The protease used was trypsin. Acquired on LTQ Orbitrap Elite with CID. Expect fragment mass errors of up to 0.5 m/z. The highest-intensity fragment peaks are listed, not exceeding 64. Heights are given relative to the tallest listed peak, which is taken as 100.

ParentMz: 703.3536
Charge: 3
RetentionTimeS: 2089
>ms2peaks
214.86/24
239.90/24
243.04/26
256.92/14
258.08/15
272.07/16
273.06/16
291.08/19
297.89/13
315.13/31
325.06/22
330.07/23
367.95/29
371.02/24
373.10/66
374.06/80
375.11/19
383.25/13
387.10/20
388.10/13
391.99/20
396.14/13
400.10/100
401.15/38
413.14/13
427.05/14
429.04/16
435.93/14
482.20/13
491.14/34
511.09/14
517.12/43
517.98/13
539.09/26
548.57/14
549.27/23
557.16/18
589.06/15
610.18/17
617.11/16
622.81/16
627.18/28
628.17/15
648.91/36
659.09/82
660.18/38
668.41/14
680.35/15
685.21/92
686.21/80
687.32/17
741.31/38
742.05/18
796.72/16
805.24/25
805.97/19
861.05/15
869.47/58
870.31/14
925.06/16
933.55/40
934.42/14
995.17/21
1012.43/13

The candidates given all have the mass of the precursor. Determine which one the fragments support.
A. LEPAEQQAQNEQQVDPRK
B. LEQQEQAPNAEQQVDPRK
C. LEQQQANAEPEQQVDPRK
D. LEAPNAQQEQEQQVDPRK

C
Matched fragment ions of the b and y series: 11 for A, 12 for B, 15 for C and 7 for D.

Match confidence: 0.99
Annotated peaks: 243.04 = b2, 258.08 = y4^2, 371.02 = b3, 400.10 = y3, 401.15 = y3 iso1, 482.20 = b4-NH3, 548.57 = y9^2, 610.18 = b5-NH3, 622.81 = y16^3, 627.18 = b5, 628.17 = b5 iso1, 648.91 = y11^2, 741.31 = y13^2, 805.24 = y14^2, 869.47 = y15^2, 933.55 = y16^2, 1012.43 = b9